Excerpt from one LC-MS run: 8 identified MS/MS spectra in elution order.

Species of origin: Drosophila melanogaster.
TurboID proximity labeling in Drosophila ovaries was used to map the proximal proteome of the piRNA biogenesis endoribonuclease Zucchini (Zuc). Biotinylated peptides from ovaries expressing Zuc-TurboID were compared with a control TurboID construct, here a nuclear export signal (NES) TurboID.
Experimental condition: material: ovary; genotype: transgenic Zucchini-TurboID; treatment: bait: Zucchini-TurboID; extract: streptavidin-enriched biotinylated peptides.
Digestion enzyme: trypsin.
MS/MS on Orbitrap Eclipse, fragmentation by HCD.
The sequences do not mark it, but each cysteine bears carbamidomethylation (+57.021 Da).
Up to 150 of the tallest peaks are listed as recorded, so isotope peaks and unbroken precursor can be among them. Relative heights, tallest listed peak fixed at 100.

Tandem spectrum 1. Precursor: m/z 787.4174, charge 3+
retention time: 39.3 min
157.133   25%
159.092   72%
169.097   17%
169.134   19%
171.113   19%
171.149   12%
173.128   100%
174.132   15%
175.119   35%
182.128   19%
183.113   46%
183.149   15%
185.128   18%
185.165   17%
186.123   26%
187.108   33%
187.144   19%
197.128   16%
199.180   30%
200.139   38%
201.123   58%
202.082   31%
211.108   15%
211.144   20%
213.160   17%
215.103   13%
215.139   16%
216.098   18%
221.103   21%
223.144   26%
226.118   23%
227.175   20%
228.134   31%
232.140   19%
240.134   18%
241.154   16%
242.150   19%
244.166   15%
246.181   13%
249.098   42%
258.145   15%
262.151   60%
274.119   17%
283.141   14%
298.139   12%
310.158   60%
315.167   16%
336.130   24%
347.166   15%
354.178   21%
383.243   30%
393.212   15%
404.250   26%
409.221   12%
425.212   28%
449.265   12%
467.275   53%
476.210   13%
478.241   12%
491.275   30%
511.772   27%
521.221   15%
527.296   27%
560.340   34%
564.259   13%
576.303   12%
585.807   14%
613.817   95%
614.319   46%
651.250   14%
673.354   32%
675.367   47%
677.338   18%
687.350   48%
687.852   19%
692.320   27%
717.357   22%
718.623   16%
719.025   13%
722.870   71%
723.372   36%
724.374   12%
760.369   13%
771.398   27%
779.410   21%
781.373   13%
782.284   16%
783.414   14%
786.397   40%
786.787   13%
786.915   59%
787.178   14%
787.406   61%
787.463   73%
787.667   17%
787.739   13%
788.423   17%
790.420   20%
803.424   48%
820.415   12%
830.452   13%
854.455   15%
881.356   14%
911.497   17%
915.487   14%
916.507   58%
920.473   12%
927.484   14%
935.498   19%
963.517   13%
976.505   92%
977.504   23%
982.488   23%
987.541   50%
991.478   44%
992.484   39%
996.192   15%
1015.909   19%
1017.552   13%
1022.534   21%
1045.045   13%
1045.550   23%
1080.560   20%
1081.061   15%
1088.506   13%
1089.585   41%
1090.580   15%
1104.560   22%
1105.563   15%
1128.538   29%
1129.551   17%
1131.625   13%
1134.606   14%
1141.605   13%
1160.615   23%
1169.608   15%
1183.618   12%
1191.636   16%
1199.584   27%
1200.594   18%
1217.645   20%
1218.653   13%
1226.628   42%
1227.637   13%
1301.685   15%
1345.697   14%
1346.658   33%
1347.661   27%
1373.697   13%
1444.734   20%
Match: SLAHLRQESFGFALQDGVSAVK (prob. 99%)
PTMs: none
Molecular formula: C105H166N30O32
Bonds covered: 14 of 21
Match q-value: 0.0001
What each peak is:
- 173.128: a(2)
- 174.132: a(2) 13C
- 183.113: b(2)-H2O
- 201.123: b(2)
- 240.134: internal VSA-H2O
- 244.166: a(3)
- 246.181: y(2)
- 258.145: internal VSA
- 315.167: internal GVSA
- 393.212: y(8)-H2O++
- 404.250: y(4)
- 409.221: b(4)
- 511.772: b(9)++
- 527.296: internal LRQE
- 560.340: y(6)
- 576.303: b(10)-H2O++
- 613.817: b(11)++
- 614.319: b(11)++ 13C
- 675.367: y(7)
- 687.350: b(12)++
- 687.852: b(12)++ 13C
- 722.870: b(13)++
- 723.372: b(13)++ 13C
- 779.410: b(14)++
- 803.424: y(8)
- 916.507: y(9)
- 935.498: b(8)
- 976.505: y(18)++
- 987.541: y(10)
- 1022.534: b(9)
- 1045.045: y(19)++
- 1045.550: y(19)++ 13C
- 1080.560: y(20)++
- 1081.061: y(20)++ 13C
- 1134.606: y(11)
- 1141.605: a(10)
- 1169.608: b(10)
- 1191.636: y(12)
- 1226.628: b(11)
- 1227.637: b(11) 13C
- 1345.697: a(12)
- 1373.697: b(12)
- 1444.734: b(13)

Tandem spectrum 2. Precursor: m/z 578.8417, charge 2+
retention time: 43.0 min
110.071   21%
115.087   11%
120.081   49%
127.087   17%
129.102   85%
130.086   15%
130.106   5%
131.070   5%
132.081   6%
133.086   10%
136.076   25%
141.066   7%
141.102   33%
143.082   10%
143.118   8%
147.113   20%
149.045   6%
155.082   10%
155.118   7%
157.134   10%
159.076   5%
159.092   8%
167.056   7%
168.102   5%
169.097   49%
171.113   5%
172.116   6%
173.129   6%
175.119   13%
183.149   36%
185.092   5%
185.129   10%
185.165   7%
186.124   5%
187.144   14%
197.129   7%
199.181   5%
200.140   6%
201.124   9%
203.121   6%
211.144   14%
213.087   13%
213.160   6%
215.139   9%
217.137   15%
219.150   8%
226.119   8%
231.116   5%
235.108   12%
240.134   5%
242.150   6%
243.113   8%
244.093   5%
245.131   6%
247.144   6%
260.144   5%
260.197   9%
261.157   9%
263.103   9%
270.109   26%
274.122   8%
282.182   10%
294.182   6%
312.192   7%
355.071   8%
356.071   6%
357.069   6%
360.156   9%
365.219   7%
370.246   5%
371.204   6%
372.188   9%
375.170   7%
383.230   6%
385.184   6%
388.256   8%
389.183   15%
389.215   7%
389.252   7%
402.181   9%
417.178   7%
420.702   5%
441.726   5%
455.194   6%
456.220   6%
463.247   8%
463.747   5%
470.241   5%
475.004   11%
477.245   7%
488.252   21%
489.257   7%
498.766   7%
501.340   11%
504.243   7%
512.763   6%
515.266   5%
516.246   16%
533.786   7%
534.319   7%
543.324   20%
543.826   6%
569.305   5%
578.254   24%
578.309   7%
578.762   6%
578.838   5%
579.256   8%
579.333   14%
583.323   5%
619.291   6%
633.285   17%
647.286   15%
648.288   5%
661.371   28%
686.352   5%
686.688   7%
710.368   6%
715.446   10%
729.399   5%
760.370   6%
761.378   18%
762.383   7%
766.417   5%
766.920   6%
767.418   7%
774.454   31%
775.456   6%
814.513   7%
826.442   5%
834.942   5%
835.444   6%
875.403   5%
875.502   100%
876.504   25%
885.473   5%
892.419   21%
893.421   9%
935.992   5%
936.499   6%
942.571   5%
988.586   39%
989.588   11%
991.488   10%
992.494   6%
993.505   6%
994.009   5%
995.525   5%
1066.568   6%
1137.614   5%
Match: APITLCIQLK (prob. 99%)
PTMs: only the fixed ones
Molecular formula: C52H93N13O14S
Bonds covered: 9 of 9
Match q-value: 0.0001
What each peak is:
- 129.102: y(1)-H2O
- 130.086: y(1)-NH3
- 130.106: y(1)-H2O 13C
- 141.102: a(2)
- 147.113: y(1)
- 169.097: b(2)
- 260.197: y(2)
- 282.182: b(3)
- 294.182: internal PIT-H2O
- 312.192: internal PIT
- 365.219: b(4)-H2O
- 370.246: y(3)-H2O
- 375.170: internal TLC
- 383.230: b(4)
- 388.256: y(3)
- 402.181: internal CIQ
- 488.252: internal ITLC
- 489.257: internal ITLC 13C
- 501.340: y(4)
- 515.266: internal LCIQ
- 534.319: y(9)-H2O++
- 543.324: y(9)++
- 543.826: y(9)++ 13C
- 578.838: precursor++
- 661.371: y(5)
- 774.454: y(6)
- 775.456: y(6) 13C
- 875.502: y(7)
- 876.504: y(7) 13C
- 988.586: y(8)
- 989.588: y(8) 13C
Probable co-eluting peptide: GPDFVMLAADTTHARSIIVMKEDQNK (5+), giving b(2) 155.082, y(2) 261.157, b(3) 270.109, y(3) 389.215, b(4) 417.178, y(4) 504.243, b(5) 516.246, y(5) 633.285, b(6) 647.286, b(7) 760.370, y(6) 761.378, y(7) 892.419, y(8) 991.488

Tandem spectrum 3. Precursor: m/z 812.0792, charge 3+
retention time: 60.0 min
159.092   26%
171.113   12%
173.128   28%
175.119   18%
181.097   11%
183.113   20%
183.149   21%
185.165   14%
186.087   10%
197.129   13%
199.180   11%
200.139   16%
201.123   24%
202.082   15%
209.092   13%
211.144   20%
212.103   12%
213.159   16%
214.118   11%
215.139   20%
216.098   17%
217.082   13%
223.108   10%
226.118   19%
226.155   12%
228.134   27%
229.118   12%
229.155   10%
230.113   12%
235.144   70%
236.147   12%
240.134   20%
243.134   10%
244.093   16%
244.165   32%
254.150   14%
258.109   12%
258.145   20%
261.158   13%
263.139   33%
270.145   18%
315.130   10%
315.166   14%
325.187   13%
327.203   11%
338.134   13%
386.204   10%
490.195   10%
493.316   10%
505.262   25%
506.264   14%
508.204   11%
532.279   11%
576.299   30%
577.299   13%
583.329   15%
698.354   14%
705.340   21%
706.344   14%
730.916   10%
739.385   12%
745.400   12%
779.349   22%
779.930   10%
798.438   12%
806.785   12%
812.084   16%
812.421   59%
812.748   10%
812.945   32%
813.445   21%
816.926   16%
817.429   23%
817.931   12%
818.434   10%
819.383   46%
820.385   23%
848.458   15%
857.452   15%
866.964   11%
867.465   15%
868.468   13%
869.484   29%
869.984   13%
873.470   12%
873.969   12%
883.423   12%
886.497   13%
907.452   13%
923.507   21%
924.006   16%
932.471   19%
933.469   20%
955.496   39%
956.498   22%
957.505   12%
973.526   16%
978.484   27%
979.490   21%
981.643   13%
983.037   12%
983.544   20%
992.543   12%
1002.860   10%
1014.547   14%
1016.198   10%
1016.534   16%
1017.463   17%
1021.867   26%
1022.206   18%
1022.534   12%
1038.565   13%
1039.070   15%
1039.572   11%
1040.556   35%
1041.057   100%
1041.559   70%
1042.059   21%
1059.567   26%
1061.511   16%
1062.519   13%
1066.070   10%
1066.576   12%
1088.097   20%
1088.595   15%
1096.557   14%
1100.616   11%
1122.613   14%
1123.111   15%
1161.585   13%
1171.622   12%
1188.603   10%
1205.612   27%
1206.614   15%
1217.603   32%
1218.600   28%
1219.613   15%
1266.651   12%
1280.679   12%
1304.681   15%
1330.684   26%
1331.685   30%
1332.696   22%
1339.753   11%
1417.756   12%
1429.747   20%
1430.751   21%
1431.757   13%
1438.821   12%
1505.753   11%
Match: DKDQCVASILVNIAKWNSMNK (prob. 90%)
PTMs: only the fixed ones
Molecular formula: C104H172N30O33S2
Bonds covered: 7 of 20
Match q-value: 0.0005
What each peak is:
- 159.092: immonium W
- 226.118: b(2)-H2O
- 261.158: y(2)
- 779.349: y(6)
- 812.084: precursor+++
- 907.452: y(7)
- 978.484: y(8)
- 979.490: y(8) 13C
- 1017.463: b(9)
- 1188.603: y(10)-NH3
- 1205.612: y(10)
- 1206.614: y(10) 13C
- 1304.681: y(11)
- 1417.756: y(12)

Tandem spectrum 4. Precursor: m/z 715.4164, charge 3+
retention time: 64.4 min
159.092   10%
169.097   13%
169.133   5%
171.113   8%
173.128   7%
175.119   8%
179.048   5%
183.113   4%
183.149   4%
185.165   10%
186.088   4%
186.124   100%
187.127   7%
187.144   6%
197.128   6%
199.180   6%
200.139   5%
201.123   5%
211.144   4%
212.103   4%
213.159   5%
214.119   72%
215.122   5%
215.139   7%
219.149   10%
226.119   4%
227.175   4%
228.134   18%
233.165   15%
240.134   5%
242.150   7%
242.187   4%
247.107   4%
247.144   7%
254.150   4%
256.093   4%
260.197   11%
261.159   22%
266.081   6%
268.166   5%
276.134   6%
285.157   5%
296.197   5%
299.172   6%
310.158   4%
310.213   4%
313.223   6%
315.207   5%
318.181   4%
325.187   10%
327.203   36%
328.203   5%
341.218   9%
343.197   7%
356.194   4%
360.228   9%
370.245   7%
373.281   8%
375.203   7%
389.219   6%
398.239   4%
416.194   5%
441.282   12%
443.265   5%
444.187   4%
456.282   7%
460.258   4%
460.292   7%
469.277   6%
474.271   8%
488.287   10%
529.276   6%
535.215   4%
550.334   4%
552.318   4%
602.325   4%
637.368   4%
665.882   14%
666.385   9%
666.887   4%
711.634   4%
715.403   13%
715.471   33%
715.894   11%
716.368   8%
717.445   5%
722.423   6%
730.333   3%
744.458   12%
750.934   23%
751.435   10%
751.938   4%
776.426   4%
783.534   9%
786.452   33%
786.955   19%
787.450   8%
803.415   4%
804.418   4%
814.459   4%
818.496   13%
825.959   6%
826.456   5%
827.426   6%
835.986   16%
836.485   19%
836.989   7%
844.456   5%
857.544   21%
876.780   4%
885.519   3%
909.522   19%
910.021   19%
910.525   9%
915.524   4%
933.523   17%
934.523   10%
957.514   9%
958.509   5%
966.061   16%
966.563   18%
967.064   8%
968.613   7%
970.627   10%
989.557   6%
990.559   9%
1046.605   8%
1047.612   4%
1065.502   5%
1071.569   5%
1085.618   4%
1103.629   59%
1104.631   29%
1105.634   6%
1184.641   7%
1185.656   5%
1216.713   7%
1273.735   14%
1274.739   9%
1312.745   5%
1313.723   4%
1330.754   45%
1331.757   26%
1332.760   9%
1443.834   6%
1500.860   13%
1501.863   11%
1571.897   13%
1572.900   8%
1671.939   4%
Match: NVIFVAGLGGIGLDTSKELLK (prob. 99%)
PTMs: none
Molecular formula: C98H166N24O29
Bonds covered: 16 of 20
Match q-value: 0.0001
What each peak is:
- 171.113: internal VA
- 185.165: internal VI-CO
- 186.124: a(2)
- 187.127: a(2) 13C
- 187.144: y(3)++
- 199.180: internal LL-CO
- 213.159: internal VI
- 214.119: b(2)
- 215.122: b(2) 13C
- 219.149: internal FV-CO
- 227.175: internal LL
- 228.134: internal VAG
- 233.165: internal IF-CO
- 242.150: internal AGL
- 242.187: y(2)-H2O
- 247.144: internal FV
- 260.197: y(2)
- 261.159: internal IF
- 285.157: internal GLGG
- 299.172: internal AGLG
- 318.181: internal FVA
- 327.203: b(3)
- 328.203: b(3) 13C
- 341.218: internal VAGL
- 360.228: internal VIF
- 373.281: y(3)
- 375.203: internal FVAG
- 474.271: b(4)
- 552.318: y(10)++
- 637.368: y(12)++
- 665.882: y(13)++
- 666.385: y(13)++ 13C
- 666.887: y(13)++ 13C2
- 717.445: y(6)
- 722.423: y(14)++
- 750.934: y(15)++
- 751.435: y(15)++ 13C
- 751.938: y(15)++ 13C2
- 786.452: y(16)++
- 786.955: y(16)++ 13C
- 787.450: y(16)++ 13C2
- 818.496: y(7)
- 835.986: y(17)++
- 836.485: y(17)++ 13C
- 836.989: y(17)++ 13C2
- 909.522: y(18)++
- 910.021: y(18)++ 13C
- 910.525: y(18)++ 13C2
- 933.523: y(8)
- 934.523: y(8) 13C
- 966.061: y(19)++
- 966.563: y(19)++ 13C
- 967.064: y(19)++ 13C2
- 990.559: b(20)-H2O++
- 1046.605: y(9)
- 1047.612: y(9) 13C
- 1085.618: y(10)-H2O
- 1103.629: y(10)
- 1104.631: y(10) 13C
- 1105.634: y(10) 13C2
- 1216.713: y(11)
- 1273.735: y(12)
- 1274.739: y(12) 13C
- 1312.745: y(13)-H2O
- 1313.723: y(13)-NH3
- 1330.754: y(13)
- 1331.757: y(13) 13C
- 1332.760: y(13) 13C2
- 1443.834: y(14)
- 1500.860: y(15)
- 1501.863: y(15) 13C
- 1571.897: y(16)
- 1572.900: y(16) 13C

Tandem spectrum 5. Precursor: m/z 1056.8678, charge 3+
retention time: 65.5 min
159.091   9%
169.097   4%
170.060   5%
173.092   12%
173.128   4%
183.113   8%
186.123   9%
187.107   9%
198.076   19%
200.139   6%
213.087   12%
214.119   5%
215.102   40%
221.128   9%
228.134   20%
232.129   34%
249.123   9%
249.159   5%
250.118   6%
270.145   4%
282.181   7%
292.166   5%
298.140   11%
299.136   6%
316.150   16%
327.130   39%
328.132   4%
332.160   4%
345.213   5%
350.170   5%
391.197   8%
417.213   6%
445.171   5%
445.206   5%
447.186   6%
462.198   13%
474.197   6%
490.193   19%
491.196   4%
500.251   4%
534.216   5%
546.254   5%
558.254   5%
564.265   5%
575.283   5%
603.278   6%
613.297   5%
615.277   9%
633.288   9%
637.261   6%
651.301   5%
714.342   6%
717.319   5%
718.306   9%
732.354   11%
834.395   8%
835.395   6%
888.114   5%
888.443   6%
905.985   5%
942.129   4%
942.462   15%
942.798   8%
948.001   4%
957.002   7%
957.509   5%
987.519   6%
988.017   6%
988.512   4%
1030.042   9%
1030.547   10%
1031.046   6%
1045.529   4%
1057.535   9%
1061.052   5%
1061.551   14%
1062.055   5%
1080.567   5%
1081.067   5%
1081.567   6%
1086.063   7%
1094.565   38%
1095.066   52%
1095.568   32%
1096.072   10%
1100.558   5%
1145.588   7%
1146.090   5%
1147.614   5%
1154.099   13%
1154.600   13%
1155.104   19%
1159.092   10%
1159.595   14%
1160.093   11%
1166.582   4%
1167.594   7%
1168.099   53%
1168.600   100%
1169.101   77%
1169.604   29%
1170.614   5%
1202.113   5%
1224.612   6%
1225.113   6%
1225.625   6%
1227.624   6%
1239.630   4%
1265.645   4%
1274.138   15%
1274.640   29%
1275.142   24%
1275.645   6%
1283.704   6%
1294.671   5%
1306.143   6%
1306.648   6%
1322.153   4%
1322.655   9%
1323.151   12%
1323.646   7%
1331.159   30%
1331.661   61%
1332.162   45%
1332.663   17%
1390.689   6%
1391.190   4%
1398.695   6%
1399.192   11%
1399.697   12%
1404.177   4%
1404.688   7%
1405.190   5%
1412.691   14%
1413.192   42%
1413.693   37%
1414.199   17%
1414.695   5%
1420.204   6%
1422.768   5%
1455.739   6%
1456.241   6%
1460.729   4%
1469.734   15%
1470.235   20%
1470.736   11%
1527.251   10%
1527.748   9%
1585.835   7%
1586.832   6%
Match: VDTFTSVYKKLTGRDVTFEFPDNYLNV (prob. 90%)
PTMs: none
Molecular formula: C146H218N34O45
Bonds covered: 12 of 26
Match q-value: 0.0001
What each peak is:
- 187.107: a(2)
- 214.119: y(2)-H2O
- 215.102: b(2)
- 232.129: y(2)
- 298.140: b(3)-H2O
- 316.150: b(3)
- 327.130: internal PDN
- 328.132: internal PDN 13C
- 332.160: internal TFT-H2O
- 345.213: y(3)
- 350.170: internal TFT
- 391.197: internal NYL
- 445.206: b(4)-H2O
- 474.197: internal FPDN
- 490.193: internal PDNY
- 491.196: internal PDNY 13C
- 546.254: b(5)-H2O
- 564.265: b(5)
- 603.278: internal PDNYL
- 633.288: b(6)-H2O
- 651.301: b(6)
- 717.319: internal PDNYLN
- 732.354: b(7)-H2O
- 834.395: y(7)
- 835.395: y(7) 13C
- 905.985: b(16)++
- 948.001: b(17)-NH3++
- 1030.042: b(18)++
- 1030.547: b(18)++ 13C
- 1031.046: b(18)++ 13C2
- 1094.565: b(19)++
- 1095.066: b(19)++ 13C
- 1095.568: b(19)++ 13C2
- 1096.072: b(19)++ 13C3
- 1159.092: b(20)-H2O++
- 1159.595: b(20)-H2O++ 13C
- 1160.093: b(20)-H2O++ 13C2
- 1168.099: b(20)++
- 1168.600: b(20)++ 13C
- 1169.101: b(20)++ 13C2
- 1169.604: b(20)++ 13C3
- 1274.138: b(22)++
- 1274.640: b(22)++ 13C
- 1275.142: b(22)++ 13C2
- 1275.645: b(22)++ 13C3
- 1322.153: b(23)-H2O++
- 1322.655: b(23)-NH3++
- 1323.151: b(23)-NH3++ 13C
- 1323.646: b(23)-NH3++ 13C2
- 1331.159: b(23)++
- 1331.661: b(23)++ 13C
- 1332.162: b(23)++ 13C2
- 1332.663: b(23)++ 13C3
- 1412.691: b(24)++
- 1413.192: b(24)++ 13C
- 1413.693: b(24)++ 13C2
- 1414.199: b(24)++ 13C3
- 1422.768: b(13)-H2O
- 1460.729: b(25)-NH3++

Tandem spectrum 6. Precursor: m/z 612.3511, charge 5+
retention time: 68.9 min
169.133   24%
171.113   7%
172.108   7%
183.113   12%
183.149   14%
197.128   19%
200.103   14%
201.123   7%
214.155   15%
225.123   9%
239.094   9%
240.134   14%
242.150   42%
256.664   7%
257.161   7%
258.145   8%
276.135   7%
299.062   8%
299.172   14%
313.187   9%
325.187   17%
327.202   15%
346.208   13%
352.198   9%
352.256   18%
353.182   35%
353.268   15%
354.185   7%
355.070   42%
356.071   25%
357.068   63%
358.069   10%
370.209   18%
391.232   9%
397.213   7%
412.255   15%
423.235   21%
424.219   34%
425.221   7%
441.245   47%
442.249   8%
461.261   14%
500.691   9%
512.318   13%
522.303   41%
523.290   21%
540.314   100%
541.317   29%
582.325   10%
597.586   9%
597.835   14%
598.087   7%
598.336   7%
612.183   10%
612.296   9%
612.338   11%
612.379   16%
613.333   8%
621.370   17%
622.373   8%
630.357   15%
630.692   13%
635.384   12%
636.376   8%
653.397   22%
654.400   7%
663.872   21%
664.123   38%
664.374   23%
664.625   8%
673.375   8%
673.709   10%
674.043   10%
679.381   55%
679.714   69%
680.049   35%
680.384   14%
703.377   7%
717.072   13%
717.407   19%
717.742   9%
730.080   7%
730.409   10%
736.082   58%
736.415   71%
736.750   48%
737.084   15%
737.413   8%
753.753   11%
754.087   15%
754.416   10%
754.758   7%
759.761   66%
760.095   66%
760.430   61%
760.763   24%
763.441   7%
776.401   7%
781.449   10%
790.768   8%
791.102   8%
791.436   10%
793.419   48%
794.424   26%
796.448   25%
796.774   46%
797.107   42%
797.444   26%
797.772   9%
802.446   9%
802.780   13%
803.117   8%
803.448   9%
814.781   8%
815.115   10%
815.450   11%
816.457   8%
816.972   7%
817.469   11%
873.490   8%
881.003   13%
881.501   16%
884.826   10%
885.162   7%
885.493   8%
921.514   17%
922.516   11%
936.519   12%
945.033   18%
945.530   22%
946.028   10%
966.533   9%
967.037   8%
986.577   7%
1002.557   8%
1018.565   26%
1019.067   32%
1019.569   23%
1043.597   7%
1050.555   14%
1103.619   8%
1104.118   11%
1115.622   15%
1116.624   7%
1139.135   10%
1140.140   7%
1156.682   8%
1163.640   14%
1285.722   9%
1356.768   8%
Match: QIQAVIQAGIFQQLRTVLEKGDFKAQK (prob. 99%)
PTMs: none
Molecular formula: C138H229N39O39
Bonds covered: 18 of 26
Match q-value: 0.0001
What each peak is:
- 171.113: internal AV
- 172.108: internal QA-CO
- 183.113: internal TV-H2O
- 200.103: internal QA
- 201.123: internal TV
- 214.155: a(2)
- 225.123: b(2)-NH3
- 242.150: b(2)
- 257.161: y(2)-H2O
- 258.145: y(2)-NH3
- 276.135: internal FQ
- 299.172: internal QAV
- 313.187: internal IQA
- 346.208: y(3)
- 352.198: b(3)-H2O
- 353.182: b(3)-NH3
- 354.185: b(3)-NH3 13C
- 370.209: b(3)
- 397.213: y(7)++
- 412.255: internal IQAV
- 423.235: b(4)-H2O
- 424.219: b(4)-NH3
- 425.221: b(4)-NH3 13C
- 441.245: b(4)
- 442.249: b(4) 13C
- 461.261: y(8)++
- 512.318: a(5)
- 522.303: b(5)-H2O
- 523.290: b(5)-NH3
- 540.314: b(5)
- 541.317: b(5) 13C
- 582.325: y(10)++
- 621.370: y(5)
- 622.373: y(5) 13C
- 630.357: y(16)+++
- 630.692: y(16)+++ 13C
- 635.384: b(6)-H2O
- 636.376: b(6)-NH3
- 653.397: b(6)
- 654.400: b(6) 13C
- 673.375: y(12)-H2O++
- 679.381: y(17)+++
- 679.714: y(17)+++ 13C
- 680.049: y(17)+++ 13C2
- 680.384: y(17)+++ 13C3
- 717.072: y(18)+++
- 717.407: y(18)+++ 13C
- 717.742: y(18)+++ 13C2
- 736.082: y(19)+++
- 736.415: y(19)+++ 13C
- 736.750: y(19)+++ 13C2
- 737.084: y(19)+++ 13C3
- 759.761: y(20)+++
- 760.095: y(20)+++ 13C
- 760.430: y(20)+++ 13C2
- 760.763: y(20)+++ 13C3
- 763.441: b(7)-H2O
- 781.449: b(7)
- 793.419: y(7)
- 794.424: y(7) 13C
- 802.446: y(21)+++
- 802.780: y(21)+++ 13C
- 803.117: y(21)+++ 13C2
- 803.448: y(21)+++ 13C3
- 816.972: y(14)++
- 817.469: y(14)++ 13C
- 881.003: y(15)++
- 881.501: y(15)++ 13C
- 921.514: y(8)
- 922.516: y(8) 13C
- 936.519: y(16)-NH3++
- 945.033: y(16)++
- 945.530: y(16)++ 13C
- 946.028: y(16)++ 13C2
- 1018.565: y(17)++
- 1019.067: y(17)++ 13C
- 1019.569: y(17)++ 13C2
- 1050.555: y(9)
- 1103.619: y(19)++
- 1104.118: y(19)++ 13C
- 1139.135: y(20)++
- 1163.640: y(10)
- 1356.768: b(24)++

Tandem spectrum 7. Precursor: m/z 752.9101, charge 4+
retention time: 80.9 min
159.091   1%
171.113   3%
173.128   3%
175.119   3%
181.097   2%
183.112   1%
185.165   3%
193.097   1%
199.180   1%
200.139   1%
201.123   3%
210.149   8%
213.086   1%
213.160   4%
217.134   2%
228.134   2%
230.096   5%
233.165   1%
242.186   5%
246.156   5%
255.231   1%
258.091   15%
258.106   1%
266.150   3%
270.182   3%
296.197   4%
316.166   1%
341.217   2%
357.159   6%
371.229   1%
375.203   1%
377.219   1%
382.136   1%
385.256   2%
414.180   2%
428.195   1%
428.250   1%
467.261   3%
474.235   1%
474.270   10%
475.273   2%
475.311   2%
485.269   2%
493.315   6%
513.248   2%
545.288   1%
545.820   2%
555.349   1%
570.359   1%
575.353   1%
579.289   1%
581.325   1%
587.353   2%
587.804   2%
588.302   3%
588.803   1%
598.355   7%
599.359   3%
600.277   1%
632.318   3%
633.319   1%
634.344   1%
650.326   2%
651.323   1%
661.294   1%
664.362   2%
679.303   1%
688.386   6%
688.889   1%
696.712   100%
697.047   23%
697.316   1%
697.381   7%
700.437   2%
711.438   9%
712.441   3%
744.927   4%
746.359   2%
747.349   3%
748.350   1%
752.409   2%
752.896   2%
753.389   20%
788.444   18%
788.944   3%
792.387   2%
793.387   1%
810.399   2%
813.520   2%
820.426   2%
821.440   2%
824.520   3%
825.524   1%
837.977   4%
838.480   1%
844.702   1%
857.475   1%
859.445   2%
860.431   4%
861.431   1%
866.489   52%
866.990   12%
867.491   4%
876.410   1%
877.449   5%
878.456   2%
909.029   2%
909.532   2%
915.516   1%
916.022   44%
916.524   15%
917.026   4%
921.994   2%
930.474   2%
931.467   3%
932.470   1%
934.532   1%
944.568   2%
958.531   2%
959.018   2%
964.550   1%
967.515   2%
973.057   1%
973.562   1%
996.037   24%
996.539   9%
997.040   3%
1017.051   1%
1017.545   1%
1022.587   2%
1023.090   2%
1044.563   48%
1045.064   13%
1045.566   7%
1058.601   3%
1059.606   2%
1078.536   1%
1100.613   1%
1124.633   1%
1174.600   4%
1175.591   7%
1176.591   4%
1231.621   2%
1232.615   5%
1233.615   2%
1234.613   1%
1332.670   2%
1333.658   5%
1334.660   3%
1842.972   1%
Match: DHELTTLPSVSNILRLSGVVGGLAQFER (prob. 90%)
PTMs: none
Molecular formula: C132H218N38O42
Bonds covered: 12 of 27
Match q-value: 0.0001
What each peak is:
- 175.119: y(1)
- 382.136: b(3)
- 579.289: y(4)
- 632.318: y(5)-H2O
- 633.319: y(5)-H2O 13C
- 650.326: y(5)
- 651.323: y(5) 13C
- 679.303: b(6)-H2O
- 697.316: b(6)
- 744.927: y(14)++
- 792.387: b(7)-H2O
- 793.387: b(7)-H2O 13C
- 810.399: b(7)
- 820.426: y(7)
- 859.445: y(8)-H2O
- 860.431: y(8)-NH3
- 861.431: y(8)-NH3 13C
- 877.449: y(8)
- 878.456: y(8) 13C
- 958.531: y(18)++
- 959.018: b(18)-NH3++
- 967.515: b(18)++
- 1017.051: b(19)++
- 1017.545: b(19)++ 13C

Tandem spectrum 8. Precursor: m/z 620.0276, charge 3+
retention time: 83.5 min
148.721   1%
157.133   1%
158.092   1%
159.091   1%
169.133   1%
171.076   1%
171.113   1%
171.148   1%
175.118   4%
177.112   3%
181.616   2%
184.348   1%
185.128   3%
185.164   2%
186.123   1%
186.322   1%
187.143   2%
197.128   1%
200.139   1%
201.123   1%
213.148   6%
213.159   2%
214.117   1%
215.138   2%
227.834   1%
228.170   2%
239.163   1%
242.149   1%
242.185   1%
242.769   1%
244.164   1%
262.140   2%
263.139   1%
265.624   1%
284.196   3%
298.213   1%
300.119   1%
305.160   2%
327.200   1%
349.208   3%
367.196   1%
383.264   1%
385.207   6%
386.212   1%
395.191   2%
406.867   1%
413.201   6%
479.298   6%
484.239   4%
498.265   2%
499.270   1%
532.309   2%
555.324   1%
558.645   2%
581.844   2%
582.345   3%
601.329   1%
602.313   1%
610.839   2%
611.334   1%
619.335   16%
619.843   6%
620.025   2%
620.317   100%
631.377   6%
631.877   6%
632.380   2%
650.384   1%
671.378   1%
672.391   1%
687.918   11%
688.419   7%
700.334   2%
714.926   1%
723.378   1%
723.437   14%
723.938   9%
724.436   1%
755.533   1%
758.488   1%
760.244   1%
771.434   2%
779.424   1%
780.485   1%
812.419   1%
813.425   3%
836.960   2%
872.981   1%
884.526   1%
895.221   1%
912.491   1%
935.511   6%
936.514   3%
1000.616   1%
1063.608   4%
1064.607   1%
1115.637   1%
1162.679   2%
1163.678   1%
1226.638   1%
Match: (pyro)-QSTLAIVVKGVEKFIDK (prob. 99%)
PTMs: cyclisation to pyroglutamate on the N-terminus
Molecular formula: C86H144N20O25
Bonds covered: 10 of 16
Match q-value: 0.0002
What each peak is:
- 171.076: a(2)
- 262.140: y(2)
- 284.196: internal AIV
- 298.213: internal LAI
- 300.119: b(3)
- 383.264: internal AIVV
- 385.207: a(4)
- 386.212: a(4) 13C
- 395.191: b(4)-H2O
- 413.201: b(4)
- 484.239: b(5)
- 532.309: y(9)++
- 581.844: y(10)++
- 582.345: y(10)++ 13C
- 620.025: precursor+++
- 631.377: y(11)++
- 631.877: y(11)++ 13C
- 632.380: y(11)++ 13C2
- 650.384: y(5)
- 687.918: y(12)++
- 688.419: y(12)++ 13C
- 714.926: y(13)-NH3++
- 723.437: y(13)++
- 723.938: y(13)++ 13C
- 724.436: y(13)++ 13C2
- 779.424: y(6)
- 935.511: y(8)
- 936.514: y(8) 13C
- 1063.608: y(9)
- 1064.607: y(9) 13C
- 1162.679: y(10)
- 1163.678: y(10) 13C